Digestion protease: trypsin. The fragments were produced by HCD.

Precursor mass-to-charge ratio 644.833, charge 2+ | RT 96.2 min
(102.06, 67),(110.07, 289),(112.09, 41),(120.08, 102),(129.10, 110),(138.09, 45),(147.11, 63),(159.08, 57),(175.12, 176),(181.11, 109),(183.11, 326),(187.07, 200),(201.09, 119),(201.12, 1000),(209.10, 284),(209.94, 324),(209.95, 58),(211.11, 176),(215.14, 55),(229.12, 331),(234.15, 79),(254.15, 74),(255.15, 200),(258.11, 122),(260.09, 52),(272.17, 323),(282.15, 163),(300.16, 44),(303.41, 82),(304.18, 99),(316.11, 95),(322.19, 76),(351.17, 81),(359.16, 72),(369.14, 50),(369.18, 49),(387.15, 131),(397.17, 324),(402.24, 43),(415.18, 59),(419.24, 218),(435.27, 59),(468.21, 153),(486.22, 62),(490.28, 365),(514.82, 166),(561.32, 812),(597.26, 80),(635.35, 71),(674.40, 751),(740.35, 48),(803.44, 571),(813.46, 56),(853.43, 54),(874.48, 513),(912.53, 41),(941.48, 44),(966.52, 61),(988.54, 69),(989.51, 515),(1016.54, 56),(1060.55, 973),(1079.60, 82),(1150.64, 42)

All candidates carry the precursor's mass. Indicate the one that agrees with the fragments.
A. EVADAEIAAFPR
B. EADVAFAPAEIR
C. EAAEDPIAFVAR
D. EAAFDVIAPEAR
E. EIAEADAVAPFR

Choice A, EVADAEIAAFPR.

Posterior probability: 0.99
Marked peaks: a1 = 102.06, imm. R-NH3 = 112.09, imm. F = 120.08, internal-AD-CO = 159.08, y1 = 175.12, internal-AD = 187.07, internal-AE = 201.09, a2 = 201.12, b2-H2O = 211.11, b2 = 229.12, y2-NH3 = 255.15, internal-ADA = 258.11, y2 = 272.17, b3-H2O = 282.15, b3 = 300.16, internal-DAE = 316.11, internal-ADAE = 387.15, b4-H2O = 397.17, b4 = 415.18, y3 = 419.24, b5-H2O = 468.21, b5 = 486.22, y4 = 490.28, y5 = 561.32, b6-H2O = 597.26, y6 = 674.40, y7 = 803.44, y8 = 874.48, y9 = 989.51, y10 = 1060.55
Probably co-isolated: HALIIYDDLSK, charge 2, m/z 644.35; its peaks: y1 = 147.11, b2 = 209.10, y2 = 234.15, b3 = 322.19, b4 = 435.27, y6 = 740.35, y7 = 853.43, b8 = 941.48, y8 = 966.52, y9 = 1079.60, y10 = 1150.64